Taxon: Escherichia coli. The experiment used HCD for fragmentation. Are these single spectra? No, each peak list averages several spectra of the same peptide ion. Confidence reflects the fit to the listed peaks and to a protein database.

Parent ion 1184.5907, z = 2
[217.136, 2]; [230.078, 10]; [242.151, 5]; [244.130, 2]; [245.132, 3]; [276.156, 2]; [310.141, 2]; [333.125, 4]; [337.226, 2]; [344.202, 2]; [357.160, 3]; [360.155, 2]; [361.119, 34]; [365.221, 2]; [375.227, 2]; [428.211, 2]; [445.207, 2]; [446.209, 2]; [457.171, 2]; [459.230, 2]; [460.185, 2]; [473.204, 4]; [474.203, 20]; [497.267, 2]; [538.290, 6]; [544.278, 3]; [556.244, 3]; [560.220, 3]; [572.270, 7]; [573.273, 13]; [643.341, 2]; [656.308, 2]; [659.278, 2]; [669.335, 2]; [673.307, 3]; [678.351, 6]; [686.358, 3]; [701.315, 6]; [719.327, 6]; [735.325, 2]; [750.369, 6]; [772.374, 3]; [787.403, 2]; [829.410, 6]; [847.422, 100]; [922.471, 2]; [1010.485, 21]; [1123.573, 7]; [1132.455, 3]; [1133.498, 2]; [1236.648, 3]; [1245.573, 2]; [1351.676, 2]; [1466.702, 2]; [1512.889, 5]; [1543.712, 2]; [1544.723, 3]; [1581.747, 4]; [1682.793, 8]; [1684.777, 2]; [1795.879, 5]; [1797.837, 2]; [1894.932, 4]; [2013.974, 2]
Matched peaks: {"276.156": "y(2) +EK", "922.471": "y(8)", "1544.723": "y(14)", "829.410": "y(15)++ +I", "2013.974": "y(18) +PMQ", "242.151": "b(2) +LQ", "337.226": "b(3)-H2O"}
Sequence: LQIPMQIYSADGELIAQ[Deamidated]YGEK (fair, 75%); else LQIPMQ[Deamidated]IYSADGELIAQYGEK (speculative, 15%)
From protein: Penicillin-binding protein 1A (mrcA, P02918)